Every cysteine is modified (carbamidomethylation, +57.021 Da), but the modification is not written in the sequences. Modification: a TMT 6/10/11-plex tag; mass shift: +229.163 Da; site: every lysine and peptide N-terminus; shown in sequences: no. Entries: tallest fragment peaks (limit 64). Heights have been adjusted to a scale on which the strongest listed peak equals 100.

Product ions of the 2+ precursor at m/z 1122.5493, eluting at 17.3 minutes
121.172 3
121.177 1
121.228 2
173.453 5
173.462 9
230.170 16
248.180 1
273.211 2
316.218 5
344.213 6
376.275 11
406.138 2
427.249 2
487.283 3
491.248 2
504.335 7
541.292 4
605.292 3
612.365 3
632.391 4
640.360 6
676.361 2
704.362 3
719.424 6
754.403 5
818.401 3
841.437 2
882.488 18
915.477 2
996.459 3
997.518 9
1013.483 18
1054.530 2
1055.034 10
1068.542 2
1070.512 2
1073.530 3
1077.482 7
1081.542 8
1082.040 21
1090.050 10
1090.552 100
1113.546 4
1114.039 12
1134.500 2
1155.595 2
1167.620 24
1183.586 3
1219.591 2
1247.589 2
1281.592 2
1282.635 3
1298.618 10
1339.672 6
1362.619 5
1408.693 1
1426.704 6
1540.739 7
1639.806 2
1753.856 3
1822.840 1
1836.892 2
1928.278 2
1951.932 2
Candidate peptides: {"NM[+15.9949]NVNSGDGIDYSQQK": 0.99}
Mods: oxidation on M2
Monoisotopic mass: 2243.0894 Da
Share of listed intensity explained: 77%
Species: Homo sapiens
Order not shown by the fragments: none
Assignments: 376.275 (y1), 504.335 (y2), 632.391 (y3), 719.424 (y4), 882.488 (y5), 997.518 (y6), 1167.620 (y8), 1282.635 (y9), 1339.672 (y10), 1426.704 (y11), 1540.739 (y12), 1639.806 (y13), 1753.856 (y14), 344.213 (b1), 491.248 (b2), 605.292 (b3), 704.362 (b4), 818.401 (b5), 1077.482 (b8), 1134.500 (b9), 1247.589 (b10), 1362.619 (b11), 1408.693 (y11-H2O), 1836.892 (y15-CH4SO), 427.249 (b2-CH4SO), 541.292 (b3-CH4SO), 640.360 (b4-CH4SO), 754.403 (b5-CH4SO), 841.437 (b6-CH4SO), 1013.483 (b8-CH4SO), 1070.512 (b9-CH4SO), 1183.586 (b10-CH4SO), 1298.618 (b11-CH4SO), 316.218 (a1), 676.361 (a4), 1219.591 (a10), 1090.552 (parent-CH4SO^2+), 1113.546 (parent-H2O^2+), 1114.039 (parent-NH3^2+), 230.170 (intact tag)

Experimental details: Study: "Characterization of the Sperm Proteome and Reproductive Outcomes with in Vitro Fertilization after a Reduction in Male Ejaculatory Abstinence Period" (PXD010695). Sample source (organism): Homo sapiens. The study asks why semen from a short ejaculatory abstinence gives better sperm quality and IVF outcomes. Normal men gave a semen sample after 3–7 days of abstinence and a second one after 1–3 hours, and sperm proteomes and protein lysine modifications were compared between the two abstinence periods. Conditions of this sample: material: sperm from semen; clinical group: normal. Proteins were proteolysed with trypsin. Acquired on Orbitrap Fusion with HCD.